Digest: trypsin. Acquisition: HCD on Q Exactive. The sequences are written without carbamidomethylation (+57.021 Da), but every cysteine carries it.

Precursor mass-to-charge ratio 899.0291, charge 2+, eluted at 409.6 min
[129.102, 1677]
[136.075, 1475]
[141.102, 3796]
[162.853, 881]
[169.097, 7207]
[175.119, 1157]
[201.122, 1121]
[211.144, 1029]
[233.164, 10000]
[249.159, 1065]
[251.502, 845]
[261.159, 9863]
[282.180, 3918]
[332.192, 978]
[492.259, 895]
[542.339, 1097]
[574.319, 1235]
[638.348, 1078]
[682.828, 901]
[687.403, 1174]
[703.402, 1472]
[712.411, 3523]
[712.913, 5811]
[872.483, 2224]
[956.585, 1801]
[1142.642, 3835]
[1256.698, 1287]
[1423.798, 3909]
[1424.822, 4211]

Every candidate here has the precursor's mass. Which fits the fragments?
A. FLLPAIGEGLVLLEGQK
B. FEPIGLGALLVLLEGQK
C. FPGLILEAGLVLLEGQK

The answer is FLLPAIGEGLVLLEGQK, option A.

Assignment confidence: 99%
Peak assignments: 129.102 (y1-H2O) | 141.102 (internal PA-CO) | 169.097 (internal PA) | 211.144 (internal LP) | 233.164 (a2) | 261.159 (b2) | 282.180 (internal LPA) | 332.192 (y3) | 542.339 (b5) | 574.319 (y5) | 687.403 (y6) | 703.402 (y14-H2O^2) | 712.411 (y14^2) | 712.913 (y14^2 isotope) | 956.585 (y9) | 1142.642 (y11)